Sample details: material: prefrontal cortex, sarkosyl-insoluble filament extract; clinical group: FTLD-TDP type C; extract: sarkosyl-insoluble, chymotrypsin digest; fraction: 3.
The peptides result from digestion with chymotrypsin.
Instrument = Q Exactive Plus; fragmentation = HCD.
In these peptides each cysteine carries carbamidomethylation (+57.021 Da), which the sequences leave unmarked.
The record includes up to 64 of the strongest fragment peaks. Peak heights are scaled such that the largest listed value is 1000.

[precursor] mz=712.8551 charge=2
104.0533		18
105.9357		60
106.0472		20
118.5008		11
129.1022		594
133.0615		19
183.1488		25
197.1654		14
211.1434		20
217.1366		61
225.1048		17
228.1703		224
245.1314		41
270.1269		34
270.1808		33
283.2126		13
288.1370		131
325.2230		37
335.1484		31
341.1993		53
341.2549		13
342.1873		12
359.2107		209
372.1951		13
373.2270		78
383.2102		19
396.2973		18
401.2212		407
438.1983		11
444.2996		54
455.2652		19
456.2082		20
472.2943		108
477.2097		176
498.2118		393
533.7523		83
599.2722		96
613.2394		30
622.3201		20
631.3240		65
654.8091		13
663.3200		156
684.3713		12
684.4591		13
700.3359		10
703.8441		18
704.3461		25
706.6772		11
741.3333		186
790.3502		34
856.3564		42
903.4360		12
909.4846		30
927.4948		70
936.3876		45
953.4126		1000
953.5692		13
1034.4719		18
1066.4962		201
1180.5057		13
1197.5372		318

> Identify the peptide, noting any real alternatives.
{"VKMLPDKDCRY": "near certain, 99%"}

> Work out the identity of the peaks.
104.0533	M immonium
211.1434	b2-NH3
217.1366	internal ML-CO
228.1703	b2
245.1314	internal ML
341.1993	b3-H2O
342.1873	b3-NH3
359.2107	b3
373.2270	internal KML
444.2996	a4
455.2652	b4-NH3
456.2082	internal PDKD
472.2943	b4
477.2097	y7^2
498.2118	y3
533.7523	y8^2
599.2722	y9^2
613.2394	y4
622.3201	b10^2
654.8091	y10-NH3^2
663.3200	y10^2
684.3713	b6
703.8441	p-H2O^2
704.3461	p-NH3^2
741.3333	y5
856.3564	y6
909.4846	b8-H2O
927.4948	b8
936.3876	y7-NH3
953.4126	y7
1066.4962	y8
1180.5057	y9-NH3
1197.5372	y9

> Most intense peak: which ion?
The ion at m/z 953.4126 is y7, corresponding to the last 7 residues (PDKDCRY), charge 1+.

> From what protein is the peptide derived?
Cofilin-1 (CFL1, P23528), residues 72 to 82.